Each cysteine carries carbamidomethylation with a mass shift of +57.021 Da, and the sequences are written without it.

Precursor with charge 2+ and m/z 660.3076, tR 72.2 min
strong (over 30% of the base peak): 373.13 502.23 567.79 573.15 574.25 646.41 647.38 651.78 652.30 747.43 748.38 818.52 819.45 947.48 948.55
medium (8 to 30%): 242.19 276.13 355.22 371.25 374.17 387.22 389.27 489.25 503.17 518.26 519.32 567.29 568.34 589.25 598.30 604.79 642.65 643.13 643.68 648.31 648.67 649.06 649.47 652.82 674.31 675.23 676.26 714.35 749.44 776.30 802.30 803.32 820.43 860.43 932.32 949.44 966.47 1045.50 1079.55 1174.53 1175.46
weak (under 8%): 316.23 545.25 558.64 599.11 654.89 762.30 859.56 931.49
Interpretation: DAWEATGAELEK
Reliability: 0.99
Other candidates: none close
Modified residues: none | Chemical formula: C57H86N14O22 | Mass error: -2.6 ppm | Share of listed intensity explained: 35% | Protein: phosphoribosylformylglycinamidine synthase (AB1Y20_008975, A0AB34K323)
Annotation: 276.13 -> y2; 355.22 -> b3-18; 371.25 -> y3-18; 373.13 -> b3; 389.27 -> y3; 502.23 -> b4; 518.26 -> y4; 545.25 -> a5; 567.29 -> y10^2+; 573.15 -> b5; 589.25 -> y5; 646.41 -> y6; 652.30 -> prec-17^2+; 674.31 -> b6; 747.43 -> y7; 802.30 -> b8; 818.52 -> y8; 931.49 -> b9; 947.48 -> y9

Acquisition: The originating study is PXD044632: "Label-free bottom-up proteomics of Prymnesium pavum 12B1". The sample was taken from Prymnesium parvum. Experimental condition: strain: 12B1; material: lyophilized cell pellet; extract: tryptic peptides (urea/SDS lysate). Peptides were produced with trypsin as the protease. The measurements used Orbitrap Fusion as the mass spectrometer and CID for fragmentation. The fragment scans are low resolution (about ±0.5 m/z).